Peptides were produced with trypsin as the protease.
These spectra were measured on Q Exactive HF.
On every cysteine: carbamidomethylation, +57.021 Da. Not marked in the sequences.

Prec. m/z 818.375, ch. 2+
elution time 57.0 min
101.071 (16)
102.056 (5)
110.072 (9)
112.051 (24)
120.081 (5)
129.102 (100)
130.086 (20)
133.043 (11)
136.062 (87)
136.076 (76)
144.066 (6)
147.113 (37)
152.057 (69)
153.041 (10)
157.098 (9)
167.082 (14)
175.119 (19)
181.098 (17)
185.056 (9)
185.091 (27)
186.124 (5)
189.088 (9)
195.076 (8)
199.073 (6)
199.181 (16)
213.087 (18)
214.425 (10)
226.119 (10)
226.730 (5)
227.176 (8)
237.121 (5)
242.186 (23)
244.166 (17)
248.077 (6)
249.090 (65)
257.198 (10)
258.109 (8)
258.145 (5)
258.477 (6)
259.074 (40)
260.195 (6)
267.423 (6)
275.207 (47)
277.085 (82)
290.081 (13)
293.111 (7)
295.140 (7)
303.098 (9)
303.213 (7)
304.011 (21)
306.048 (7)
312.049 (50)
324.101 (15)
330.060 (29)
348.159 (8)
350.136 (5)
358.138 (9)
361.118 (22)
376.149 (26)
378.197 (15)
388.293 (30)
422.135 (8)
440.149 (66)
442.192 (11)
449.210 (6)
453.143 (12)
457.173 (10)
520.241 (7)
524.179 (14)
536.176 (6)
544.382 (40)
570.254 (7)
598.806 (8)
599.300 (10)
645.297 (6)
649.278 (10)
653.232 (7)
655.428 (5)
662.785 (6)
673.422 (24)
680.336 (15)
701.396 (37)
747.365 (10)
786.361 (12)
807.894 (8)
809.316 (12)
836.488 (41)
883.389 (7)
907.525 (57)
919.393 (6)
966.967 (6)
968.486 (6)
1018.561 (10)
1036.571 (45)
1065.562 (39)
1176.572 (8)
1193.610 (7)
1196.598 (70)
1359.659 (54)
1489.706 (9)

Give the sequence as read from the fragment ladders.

The 2+ precursor ion, m/z 818.375, has neutral mass 1634.735 Da.

y series from the C-terminal end, starting value H2O + H+ (19.018):
y1 147.113: +128.095 = K
y2 275.207: +128.094 = K
y3 388.293: +113.086 = L/I
y 544.382: +156.089 = a gap, perhaps R, or G + V
y 673.422: +129.040 = E
y 836.488: +163.066 = Y
y 907.525: +71.037 = A
y 1036.571: +129.046 = E
y 1196.598: +160.027 = C(+57.02)
y 1359.659: +163.061 = Y
Gap from the last y ion to MH+: 276.08 = a gap, perhaps E + M(+15.99)

With a proton (1.007) as the starting point, the b ladder from the N-terminus reads:
b2 277.085: +276.078 = a gap, perhaps E + M(+15.99)
b3 440.149: +163.064 = Y

These singly charged ions give only part of the sequence: [gap 276.078]YCEAYE[gap 156.089]LKK. I and L are not distinguished.

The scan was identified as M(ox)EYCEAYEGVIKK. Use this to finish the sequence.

The gap of 276.078 is M(ox)E, calculated 276.078.
The gap of 156.089 is GV, calculated 156.090.
The peptide's calculated mass is 1634.732 Da.

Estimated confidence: near certain
Ions assigned: 129.102 -> y1-H2O; 277.085 -> b2; 136.076 -> imm(Y); 1196.598 -> y10; 440.149 -> b3; 249.090 -> a2; 907.525 -> y8; 1359.659 -> y11; 275.207 -> y2; 1036.571 -> y9; 836.488 -> y7; 544.382 -> y5; 259.074 -> b2-H2O; 147.113 -> y1; 388.293 -> y3; 376.149 -> b3-CH4SO; 673.422 -> y6; 242.186 -> int IK; 361.118 -> int CEA; 130.086 -> y1-NH3; 213.087 -> b2-CH4SO; 324.101 -> int YC; 680.336 -> y11^2+; 524.179 -> int YCEA; 290.081 -> int CE; 453.143 -> int EYC; 133.043 -> imm(C(cam)); 257.198 -> y2-H2O; 1018.561 -> y9-H2O; 157.098 -> int GV; 422.135 -> b3-H2O; 598.806 -> y10^2+; 293.111 -> int EY; 350.136 -> int YEG; 102.056 -> imm(E)
Probable second peptide in the scan: SPQEQPYSVQISGSK (2+, m/z 817.91): 185.091 -> b2; 378.197 -> y4; 442.192 -> b4; 570.254 -> b5; 1065.562 -> y10; 1193.610 -> y11